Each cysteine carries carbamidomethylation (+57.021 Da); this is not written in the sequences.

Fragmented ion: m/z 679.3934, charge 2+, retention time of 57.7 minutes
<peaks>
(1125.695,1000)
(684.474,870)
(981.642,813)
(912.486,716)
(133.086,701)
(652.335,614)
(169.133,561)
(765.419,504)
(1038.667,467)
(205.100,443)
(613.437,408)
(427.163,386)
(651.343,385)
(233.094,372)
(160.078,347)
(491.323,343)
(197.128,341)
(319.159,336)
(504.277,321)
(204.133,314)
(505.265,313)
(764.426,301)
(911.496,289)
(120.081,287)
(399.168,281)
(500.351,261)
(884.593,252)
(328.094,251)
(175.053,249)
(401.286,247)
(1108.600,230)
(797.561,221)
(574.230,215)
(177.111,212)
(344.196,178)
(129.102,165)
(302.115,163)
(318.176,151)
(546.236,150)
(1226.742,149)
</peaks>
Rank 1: MTSGPSLALVLLR - 99%
Mods: none
Bonds covered: 10 of 12
Protein's organism: Homo sapiens
Order taken from the database: L11-R13
Peak labels: 205.10 a2+; 233.09 b2+; 302.12 b3-H2O+; 401.29 y3+; 491.32 y9++; 500.35 y4+; 613.44 y5+; 684.47 y6+; 797.56 y7+; 884.59 y8+; 981.64 y9+; 1038.67 y10+; 1125.70 y11+; 1226.74 y12+

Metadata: The analysed material came from Homo sapiens. Fragmented by HCD.